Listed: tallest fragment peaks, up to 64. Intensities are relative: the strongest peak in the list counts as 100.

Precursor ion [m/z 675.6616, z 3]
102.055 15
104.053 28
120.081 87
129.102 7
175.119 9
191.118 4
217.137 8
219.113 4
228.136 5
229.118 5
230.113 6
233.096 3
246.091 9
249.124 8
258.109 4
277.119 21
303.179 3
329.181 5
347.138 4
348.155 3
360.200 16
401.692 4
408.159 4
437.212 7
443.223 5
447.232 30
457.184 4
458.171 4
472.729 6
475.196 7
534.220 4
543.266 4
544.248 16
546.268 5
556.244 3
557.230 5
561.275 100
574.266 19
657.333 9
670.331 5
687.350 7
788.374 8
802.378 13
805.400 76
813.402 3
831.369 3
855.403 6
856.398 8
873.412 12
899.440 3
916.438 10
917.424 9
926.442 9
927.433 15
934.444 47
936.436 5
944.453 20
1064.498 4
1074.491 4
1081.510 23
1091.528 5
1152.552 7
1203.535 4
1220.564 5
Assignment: MNTQVIDAAFEMINSGQR
Reliability: tentative, 50%
Other possibilities: MNTQVLDAAFEMINSGQR (tentative, 50%)
Mass alone cannot separate the I and L versions.
Observed mass: 2023.963 Da
Identified fragments for the leading candidate: 102.06 (imm(E)) | 104.05 (imm(M)) | 120.08 (imm(F)) | 175.12 (y1) | 191.12 (int AF-CO) | 219.11 (int AF) | 228.14 (int QV) | 229.12 (int ID) | 230.11 (int TQ) | 246.09 (b2) | 249.12 (int FE-CO) | 258.11 (int DAA) | 277.12 (int FE) | 303.18 (y2) | 329.18 (int TQV) | 347.14 (b3) | 348.16 (int AFE) | 360.20 (y3) | 408.16 (int FEM) | 443.22 (int NTQV) | 447.23 (y4) | 457.18 (b4-H2O) | 458.17 (b4-NH3) | 475.20 (b4) | 543.27 (y5-H2O) | 544.25 (y5-NH3) | 546.27 (a5) | 561.28 (y5) | 574.27 (b5) | 657.33 (y6-NH3) | 670.33 (b6-NH3) | 687.35 (b6) | 788.37 (y7-NH3) | 802.38 (b7) | 805.40 (y7) | 855.40 (b8-H2O) | 873.41 (b8) | 916.44 (y8-H2O) | 917.42 (y8-NH3) | 926.44 (b9-H2O) | 927.43 (b9-NH3) | 934.44 (y8) | 944.45 (b9) | 1074.49 (b10-NH3) | 1081.51 (y9) | 1091.53 (b10) | 1152.55 (y10) | 1203.54 (b11-NH3) | 1220.56 (b11)

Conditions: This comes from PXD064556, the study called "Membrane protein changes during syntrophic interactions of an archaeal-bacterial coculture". Organisms in this study: Nitratidesulfovibrio vulgaris str. Hildenborough and Methanococcus maripaludis S2. Recorded for this sample: treatment: monoculture; material: whole cells; medium: CCMA medium, anaerobic, 37 °C; time: stationary phase. Protein cleavage by trypsin. These are HCD spectra acquired on Orbitrap Exploris 480.